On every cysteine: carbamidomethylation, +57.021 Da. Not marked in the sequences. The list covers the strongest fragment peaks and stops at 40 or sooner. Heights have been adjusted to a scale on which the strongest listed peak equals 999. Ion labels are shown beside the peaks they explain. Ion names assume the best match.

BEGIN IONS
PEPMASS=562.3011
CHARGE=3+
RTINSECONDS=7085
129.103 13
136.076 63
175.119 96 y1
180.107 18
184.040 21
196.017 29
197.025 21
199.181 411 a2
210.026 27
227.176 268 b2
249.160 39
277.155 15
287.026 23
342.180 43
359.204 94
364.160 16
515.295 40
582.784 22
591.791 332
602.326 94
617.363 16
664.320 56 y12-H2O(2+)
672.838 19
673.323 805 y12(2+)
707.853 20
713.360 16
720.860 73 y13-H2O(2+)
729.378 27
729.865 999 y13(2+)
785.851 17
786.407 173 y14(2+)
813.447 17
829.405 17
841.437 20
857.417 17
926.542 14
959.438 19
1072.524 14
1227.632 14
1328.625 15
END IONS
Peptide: LLLPLDSQSSTVFSR + a sodium ion in place of a proton (+21.982 Da) (site open) (40%)

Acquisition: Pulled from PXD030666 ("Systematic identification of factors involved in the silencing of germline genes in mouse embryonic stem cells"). The sample was obtained from Mus musculus. Sample details: material: embryonic stem cells; genotype: Usp7 knockout; treatment: anti-USP7 immunoprecipitation; extract: USP7 immunoprecipitate. Protease used: trypsin. The experiment used Q Exactive Plus as its mass spectrometer.